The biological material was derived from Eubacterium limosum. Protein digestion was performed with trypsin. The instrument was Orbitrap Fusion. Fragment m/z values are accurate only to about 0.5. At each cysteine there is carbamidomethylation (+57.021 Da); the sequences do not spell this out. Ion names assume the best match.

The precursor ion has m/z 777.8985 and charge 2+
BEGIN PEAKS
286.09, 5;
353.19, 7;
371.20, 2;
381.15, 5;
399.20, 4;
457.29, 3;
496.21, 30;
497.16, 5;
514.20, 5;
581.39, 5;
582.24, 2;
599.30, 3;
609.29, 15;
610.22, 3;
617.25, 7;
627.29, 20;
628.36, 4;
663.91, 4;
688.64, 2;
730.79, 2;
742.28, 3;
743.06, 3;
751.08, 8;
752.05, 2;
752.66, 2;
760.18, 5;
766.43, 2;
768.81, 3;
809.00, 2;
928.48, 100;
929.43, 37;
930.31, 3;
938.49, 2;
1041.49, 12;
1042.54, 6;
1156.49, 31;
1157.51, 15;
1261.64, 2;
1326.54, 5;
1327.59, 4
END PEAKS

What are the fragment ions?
{"b3": 286.09, "a4": 371.20, "b4-H2O": 381.15, "b4": 399.20, "y3": 457.29, "b5-H2O": 496.21, "b5": 514.20, "b6-H2O": 609.29, "b6-H2O isotope": 610.22, "y4": 617.25, "b6": 627.29, "b6 isotope": 628.36, "y11(2+)": 663.91, "prec-H2O(2+)": 768.81, "y7": 928.48, "y7 isotope": 929.43, "b9": 938.49, "y8": 1041.49, "y8 isotope": 1042.54, "y9": 1156.49, "y9 isotope": 1157.51, "b11": 1261.64, "y11": 1326.54, "y11 isotope": 1327.59}

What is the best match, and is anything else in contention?
1. EVGIDIPTLCYFK (99%)

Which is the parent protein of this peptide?
Formate dehydrogenase subunit alpha (fdhF, A0ABT5UUH0), residues 25 to 37 (not unique: other genes encoding it, 2).

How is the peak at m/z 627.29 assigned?
The signal at m/z 627.29 corresponds to b6, namely the first 6 residues (EVGIDI), charge 1+.

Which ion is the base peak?
Identity of m/z 928.48: y7 - the last 7 residues (PTLCYFK), charge 1+.